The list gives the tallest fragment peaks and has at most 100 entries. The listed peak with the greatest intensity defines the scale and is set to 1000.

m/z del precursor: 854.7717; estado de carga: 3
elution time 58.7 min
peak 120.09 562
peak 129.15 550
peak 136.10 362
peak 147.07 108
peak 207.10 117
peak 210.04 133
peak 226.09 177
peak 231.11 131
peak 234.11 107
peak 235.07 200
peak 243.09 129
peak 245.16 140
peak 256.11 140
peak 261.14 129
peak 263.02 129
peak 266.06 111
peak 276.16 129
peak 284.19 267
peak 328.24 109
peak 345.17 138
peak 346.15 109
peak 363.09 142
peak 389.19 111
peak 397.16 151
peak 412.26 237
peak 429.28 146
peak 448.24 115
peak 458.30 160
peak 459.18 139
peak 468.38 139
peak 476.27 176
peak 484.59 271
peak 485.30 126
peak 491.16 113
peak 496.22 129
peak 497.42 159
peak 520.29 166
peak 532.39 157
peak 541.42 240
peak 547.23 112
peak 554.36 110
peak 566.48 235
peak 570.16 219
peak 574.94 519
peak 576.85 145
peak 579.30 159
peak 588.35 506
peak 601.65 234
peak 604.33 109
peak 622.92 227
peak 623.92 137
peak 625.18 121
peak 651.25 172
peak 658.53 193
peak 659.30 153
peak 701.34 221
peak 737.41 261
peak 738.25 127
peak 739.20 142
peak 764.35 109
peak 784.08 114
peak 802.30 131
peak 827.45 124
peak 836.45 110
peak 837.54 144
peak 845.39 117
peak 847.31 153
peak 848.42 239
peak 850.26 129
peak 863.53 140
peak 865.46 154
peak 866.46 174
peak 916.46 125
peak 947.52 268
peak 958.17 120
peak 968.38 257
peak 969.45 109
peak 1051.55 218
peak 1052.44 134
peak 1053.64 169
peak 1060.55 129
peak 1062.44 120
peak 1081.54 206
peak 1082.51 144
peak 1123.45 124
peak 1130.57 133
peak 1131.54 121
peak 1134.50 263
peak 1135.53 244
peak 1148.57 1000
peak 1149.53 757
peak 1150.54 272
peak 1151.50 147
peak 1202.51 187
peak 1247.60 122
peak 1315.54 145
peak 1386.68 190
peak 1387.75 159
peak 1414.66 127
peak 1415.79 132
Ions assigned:
immonium F: 120.09
a1: 129.15
immonium Y: 136.10
y1: 147.07
y2: 234.11
a3: 328.24
y4: 448.24
b4-H2O: 485.30
b9++: 541.42
y10++: 574.94
y5: 579.30
b5-H2O: 588.35
b10++: 622.92
b11++: 658.53
y7: 737.41
y7 isotope: 738.25
y8-NH3: 848.42
y8: 865.46
b8: 968.38
b8 isotope: 969.45
y9: 1051.55
y9 isotope: 1052.44
b9: 1081.54
b9 isotope: 1082.51
y10-H2O or y20-H2O++: 1130.57
y10: 1148.57
y10 isotope: 1149.53
y11: 1247.60
b12: 1414.66
b12 isotope: 1415.79
Possible peptides: {"RKAFCSFQIYAVPWQGTMTLSK": "99%"}
Calculated monoisotopic mass: 2561.2923 Da | Matched intensity: 42% | Protein: Cystatin-C (CST3, P01034) | Protein's organism: Homo sapiens

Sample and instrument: The biological source of the sample is Homo sapiens. Experimental condition: material: cerebrospinal fluid; clinical group: non-pregnant. enzyme=trypsin. For these measurements the instrument was Orbitrap Fusion Lumos and fragmentation was done by HCD. The fragment scans are low resolution (about ±0.5 m/z).